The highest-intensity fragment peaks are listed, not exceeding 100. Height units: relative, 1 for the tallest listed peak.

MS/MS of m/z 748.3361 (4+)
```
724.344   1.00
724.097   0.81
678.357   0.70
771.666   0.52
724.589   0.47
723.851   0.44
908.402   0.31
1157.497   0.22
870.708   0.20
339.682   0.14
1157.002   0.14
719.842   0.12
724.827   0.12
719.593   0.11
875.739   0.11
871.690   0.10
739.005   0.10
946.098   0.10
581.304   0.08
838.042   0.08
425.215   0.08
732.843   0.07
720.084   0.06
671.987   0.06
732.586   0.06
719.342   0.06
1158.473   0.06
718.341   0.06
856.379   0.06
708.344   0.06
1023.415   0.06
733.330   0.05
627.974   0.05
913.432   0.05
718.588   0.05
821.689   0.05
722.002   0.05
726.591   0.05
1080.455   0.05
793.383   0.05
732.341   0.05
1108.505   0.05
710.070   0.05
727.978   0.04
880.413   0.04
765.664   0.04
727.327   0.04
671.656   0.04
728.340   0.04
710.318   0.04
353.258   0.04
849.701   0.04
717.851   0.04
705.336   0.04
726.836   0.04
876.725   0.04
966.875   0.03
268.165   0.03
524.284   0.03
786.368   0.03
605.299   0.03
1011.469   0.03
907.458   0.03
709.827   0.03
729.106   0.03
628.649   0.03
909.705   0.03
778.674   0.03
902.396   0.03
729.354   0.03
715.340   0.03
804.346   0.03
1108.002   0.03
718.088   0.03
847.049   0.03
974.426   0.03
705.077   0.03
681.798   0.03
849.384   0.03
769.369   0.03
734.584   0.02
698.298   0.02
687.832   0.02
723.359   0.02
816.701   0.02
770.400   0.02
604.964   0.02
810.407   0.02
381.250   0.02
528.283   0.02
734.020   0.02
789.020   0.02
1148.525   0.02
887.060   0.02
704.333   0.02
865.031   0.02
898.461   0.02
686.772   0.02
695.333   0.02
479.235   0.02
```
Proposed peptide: GPILM[+15.9949]ELQTYRYHGHS[+79.9663]MSDPGVSYR
P(correct): 0.70
Competing matches: GPILM[+15.9949]ELQTYRY[+79.9663]HGHSMSDPGVSYR (prob. 0.10); GPILM[+15.9949]ELQTY[+79.9663]RYHGHSMSDPGVSYR (prob. 0.10)
Precursor neutral mass: 2989.315 Da
What each peak is, assuming the first:
mz,ion
268.165,b3
339.682,y6^2
381.250,b4
425.215,y3
524.284,y4
528.283,b5
581.304,y5
604.964,b15^3
605.299,b15^3 13C
678.357,y6
686.772,y12^2
698.298,y17^3
723.851,prec-H3PO4^4
724.097,prec-H3PO4^4 13C
724.344,prec-H3PO4^4 13C2
724.589,prec-H3PO4^4 13C3
732.341,prec-CH4SO^4
732.586,prec-CH4SO^4 13C
732.843,prec-CH4SO^4 13C2
733.330,b18^3
770.400,b7
771.666,b19^3
778.674,y19^3
793.383,y7
821.689,y20^3
870.708,y21^3
880.413,y8
898.461,b8
908.402,y22^3
946.098,y23^3
1011.469,y9
1108.002,b19-H3PO4^2
1108.505,b19-H3PO4^2 13C
1157.002,b19^2
1157.497,b19^2 13C

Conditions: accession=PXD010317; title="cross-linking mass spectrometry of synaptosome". The analysed material came from Mus musculus. The sample: run type: fraction series; strain: C57BL/6; material: hippocampus; extract: synaptosome fraction; treatment: DSSO cross-linking; fraction: SCX fraction 19. The digesting enzyme was trypsin. The instrument in this experiment was LTQ Orbitrap Elite; ions were fragmented by CID.